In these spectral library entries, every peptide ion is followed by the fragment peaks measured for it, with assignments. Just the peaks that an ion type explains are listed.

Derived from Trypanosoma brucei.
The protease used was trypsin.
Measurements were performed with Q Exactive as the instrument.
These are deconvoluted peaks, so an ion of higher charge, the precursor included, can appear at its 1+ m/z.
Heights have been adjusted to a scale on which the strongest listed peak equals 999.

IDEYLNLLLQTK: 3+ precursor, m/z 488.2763
101.071|189 imm(Q)
129.102|236 y1-H2O
130.086|140 y1-NH3
136.076|513 imm(Y)
147.113|193 y1
199.179|332 internal LL-CO
200.140|124 internal LN-CO
201.124|169 a2
212.103|83 internal QT-H2O
217.082|200 internal DE-CO
227.175|209 internal LL
228.135|191 internal LN
229.119|526 b2
230.113|86 internal QT
230.150|176 y2-H2O
242.150|338 internal LQ
245.077|424 internal DE
248.160|999 y2
277.154|132 internal YL
341.219|204 internal LNL
343.199|82 internal LQT
355.234|59 internal LLQ
358.161|417 b3
358.208|412 y3-H2O
359.195|449 y3-NH3
376.219|291 y3
391.197|90 internal YLN
408.139|635 internal DEY
493.229|159 a4
521.225|833 b4
602.385|951 y5
634.312|99 b5
715.468|285 y6
748.346|198 b6
829.514|76 y7
861.437|68 b7
Match confidence: 99%

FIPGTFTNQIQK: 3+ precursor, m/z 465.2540
101.071|81 imm(Q)
120.081|999 imm(F)
129.102|347 y1-H2O
130.087|195 y1-NH3
147.113|341 y1
233.165|686 a2
238.118|97 internal PGT-H2O
256.129|169 internal PGT
257.160|83 y2-H2O
258.144|246 y2-NH3
261.160|103 b2
275.171|88 y2
388.257|67 y3
403.198|58 internal PGTF
459.257|44 parent-H2O^3
558.297|43 y10-H2O^2
630.359|157 y5
731.408|74 y6
1036.543|62 y9
Match confidence: 99%